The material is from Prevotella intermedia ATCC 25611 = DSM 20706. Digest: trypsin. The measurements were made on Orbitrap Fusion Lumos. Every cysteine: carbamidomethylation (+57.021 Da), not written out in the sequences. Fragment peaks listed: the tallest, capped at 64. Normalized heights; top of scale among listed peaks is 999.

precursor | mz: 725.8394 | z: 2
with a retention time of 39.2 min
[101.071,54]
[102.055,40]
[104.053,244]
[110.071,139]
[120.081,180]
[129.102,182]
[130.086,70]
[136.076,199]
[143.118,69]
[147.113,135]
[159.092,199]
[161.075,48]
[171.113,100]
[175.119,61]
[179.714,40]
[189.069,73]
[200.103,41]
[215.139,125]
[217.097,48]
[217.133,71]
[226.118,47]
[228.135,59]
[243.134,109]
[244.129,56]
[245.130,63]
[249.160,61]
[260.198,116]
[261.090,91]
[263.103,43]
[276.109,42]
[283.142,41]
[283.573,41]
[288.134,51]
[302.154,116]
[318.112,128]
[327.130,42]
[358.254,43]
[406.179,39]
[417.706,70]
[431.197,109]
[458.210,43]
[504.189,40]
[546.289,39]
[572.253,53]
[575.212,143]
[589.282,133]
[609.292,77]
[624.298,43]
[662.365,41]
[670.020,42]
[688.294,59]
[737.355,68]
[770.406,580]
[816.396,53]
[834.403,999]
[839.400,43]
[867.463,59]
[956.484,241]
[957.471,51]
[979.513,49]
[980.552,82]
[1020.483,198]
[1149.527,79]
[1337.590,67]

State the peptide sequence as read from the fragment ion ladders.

The precursor is at m/z 725.8394, its charge is 2+, and its neutral mass is 1449.664 Da.

y series, C-terminal end first, starting from the mass of water plus a proton (19.018):
y1 147.113: +128.095 = K
y2 260.198: +113.085 = L/I
y? 609.292: +349.094 = residues left unassigned
y? 737.355: +128.063 = Q
y? 834.403: +97.048 = P
y? 1020.483: +186.080 = W
y? 1149.527: +129.044 = E
y? 1337.590: +188.063 = maybe G + M, or S + T; order not shown
Beyond the last y ion, up to the whole peptide (MH+): 113.08 = L/I

With a proton (1.007) as the starting point, the b ladder from the N-terminus reads:
b2 171.113: +170.106 = maybe A + V, or G + L/I; order not shown
b3 302.154: +131.041 = M
b4 431.197: +129.043 = E

b 171.113 plus y 1337.590 differs from the neutral mass plus two protons by 57.02 = G

The steps fix LGMEWPQ(349.094 Da)LK, where a mass stands for residues that they leave open. Any L could be I.

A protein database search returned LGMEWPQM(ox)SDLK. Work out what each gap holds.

349.094 Da is M(ox)SD, whose residues add up to 349.094.
Its calculated mass is 1449.663 Da, and the precursor gives 1449.664.

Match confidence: 99%
Peak labels:
  101.071 Imm-Q
  102.055 Imm-E
  104.053 Imm-M
  129.102 y1-H2O
  130.086 y1-NH3
  143.118 a2
  147.113 y1
  159.092 Imm-W
  161.075 internal-GM-CO
  171.113 b2
  189.069 internal-GM
  226.118 internal-PQ
  260.198 y2
  261.090 internal-ME
  302.154 b3
  318.112 internal-GME
  417.706 y7²⁺
  431.197 b4
  504.189 internal-GMEW
  575.212 internal-PQM(ox)SD
  609.292 y5
  688.294 internal-PQM(ox)SDL
  737.355 y6
  770.406 y7-CH4SO
  816.396 y7-H2O
  834.403 y7
  956.484 y8-CH4SO
  1020.483 y8
  1149.527 y9
  1337.590 y11